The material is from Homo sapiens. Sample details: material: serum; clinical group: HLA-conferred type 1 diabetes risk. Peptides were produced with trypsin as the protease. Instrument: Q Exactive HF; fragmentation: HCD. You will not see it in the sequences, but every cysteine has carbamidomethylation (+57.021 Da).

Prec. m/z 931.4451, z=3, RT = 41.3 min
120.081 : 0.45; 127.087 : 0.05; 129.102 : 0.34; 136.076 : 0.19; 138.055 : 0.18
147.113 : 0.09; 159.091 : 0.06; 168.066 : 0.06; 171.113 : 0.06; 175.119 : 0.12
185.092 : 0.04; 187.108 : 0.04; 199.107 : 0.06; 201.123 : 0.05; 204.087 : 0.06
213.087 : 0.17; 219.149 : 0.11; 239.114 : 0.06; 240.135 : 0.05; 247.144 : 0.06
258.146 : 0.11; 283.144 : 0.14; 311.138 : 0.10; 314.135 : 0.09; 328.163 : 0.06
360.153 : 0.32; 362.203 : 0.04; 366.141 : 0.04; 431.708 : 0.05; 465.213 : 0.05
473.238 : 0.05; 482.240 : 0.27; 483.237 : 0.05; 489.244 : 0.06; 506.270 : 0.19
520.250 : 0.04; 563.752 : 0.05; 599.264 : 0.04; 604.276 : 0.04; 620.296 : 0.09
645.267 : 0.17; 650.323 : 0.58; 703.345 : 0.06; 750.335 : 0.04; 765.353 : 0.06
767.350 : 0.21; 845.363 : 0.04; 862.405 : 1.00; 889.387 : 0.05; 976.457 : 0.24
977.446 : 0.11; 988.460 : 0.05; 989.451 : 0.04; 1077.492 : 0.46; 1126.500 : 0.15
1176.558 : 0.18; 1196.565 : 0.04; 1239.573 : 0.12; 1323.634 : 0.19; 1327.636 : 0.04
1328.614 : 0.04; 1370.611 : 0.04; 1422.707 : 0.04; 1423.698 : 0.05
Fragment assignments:
175.119 → y1 +R
506.270 → y4 +PAY
650.323 → y6 +GS
765.353 → y7 +D
862.405 → y8 +P
431.708 → y8^2+
976.457 → y9 +N
1077.492 → y10 +T
1176.558 → y11 +V
1323.634 → y12 +F
1422.707 → y13 +V
482.240 → b3 +[+43.0058]-YFK
767.350 → b6 +PGM
1126.500 → b9 +PFD
563.752 → b9^2+
1239.573 → b10 +L
620.296 → b10^2+
1370.611 → b11 +M
489.244 → y4-17
845.363 → y8-17
703.345 → y13-17^2+
465.213 → b3-17
750.335 → b6-17
185.092 → int. SP
201.123 → int. VT
213.087 → int. PD
219.149 → int. VF-28
247.144 → int. VF
360.153 → int. PFD
473.238 → int. PFDL
604.276 → int. PFDLM
645.267 → int. PGMPFD
120.081 → imm F
136.076 → imm Y
Proposed peptide: [+43.0058]-YFKPGMPFDLMVFVTNPDGSPAYR
Match confidence: about even
Alternatives: YFK[+43.0058]PGMPFDLMVFVTNPDGSPAYR, less likely
Organism: Homo sapiens